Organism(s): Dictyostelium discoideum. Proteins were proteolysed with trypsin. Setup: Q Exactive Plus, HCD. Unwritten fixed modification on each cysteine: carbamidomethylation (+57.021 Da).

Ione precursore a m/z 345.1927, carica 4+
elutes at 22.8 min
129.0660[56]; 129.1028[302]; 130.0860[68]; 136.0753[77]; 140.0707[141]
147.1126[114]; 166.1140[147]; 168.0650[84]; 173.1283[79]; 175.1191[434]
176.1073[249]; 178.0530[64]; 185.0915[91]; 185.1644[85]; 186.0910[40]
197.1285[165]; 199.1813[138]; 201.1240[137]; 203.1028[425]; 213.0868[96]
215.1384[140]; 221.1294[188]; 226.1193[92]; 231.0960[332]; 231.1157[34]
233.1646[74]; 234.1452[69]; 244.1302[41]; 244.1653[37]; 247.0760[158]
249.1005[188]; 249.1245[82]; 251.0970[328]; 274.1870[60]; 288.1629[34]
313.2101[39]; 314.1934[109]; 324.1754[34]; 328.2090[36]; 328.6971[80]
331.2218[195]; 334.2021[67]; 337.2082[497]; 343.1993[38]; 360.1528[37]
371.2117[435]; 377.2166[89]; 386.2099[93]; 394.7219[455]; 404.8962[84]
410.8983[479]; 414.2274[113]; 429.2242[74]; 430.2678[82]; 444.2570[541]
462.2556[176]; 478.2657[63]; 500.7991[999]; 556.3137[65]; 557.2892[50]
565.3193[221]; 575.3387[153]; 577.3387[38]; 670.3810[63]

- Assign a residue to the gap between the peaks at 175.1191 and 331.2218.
  Measured gap 156.1027 versus residue mass 156.1011: a match to arginine (R).

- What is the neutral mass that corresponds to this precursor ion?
  1376.742 Da, from (m/z − 1.00728) × 4.

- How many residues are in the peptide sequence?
  11 amino acid residues.

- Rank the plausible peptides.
  FTEIVDKVDRR
Confidence in the match: 0.99

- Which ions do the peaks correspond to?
  500.7991 = y8++; 444.2570 = y7++; 337.2082 = y5++; 410.8983 = y10+++; 394.7219 = y6++; 175.1191 = y1; 203.1028 = int. TE-CO; 231.0960 = int. TE; 565.3193 = y9++; 331.2218 = y2; 221.1294 = a2; 166.1140 = y2++; 314.1934 = y2-NH3; 213.0868 = int. TE-H2O; 386.2099 = y6-NH3++; 377.2166 = y9+++; 249.1245 = b2; 328.6971 = y5-NH3++; 429.2242 = y3-NH3; 334.2021 = y8+++; 556.3137 = y9-H2O++; 244.1302 = int. DK; 313.2101 = y2-H2O; 343.1993 = int. VDK; 360.1528 = b3-H2O; 231.1157 = b2-H2O

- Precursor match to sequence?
  The deviation from the calculated m/z of 345.1926 is +0.3 ppm.

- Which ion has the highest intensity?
  Identity of m/z 500.7991: y8++ - the last 8 residues (IVDKVDRR), charge 2+.

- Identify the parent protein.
  Elongation factor 1-alpha (eef1a1, P0CT31), residues 360 to 370 (shared; other genes: 1).

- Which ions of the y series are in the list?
  y1, y2, y5, y6, y7, y8, y9 and y10.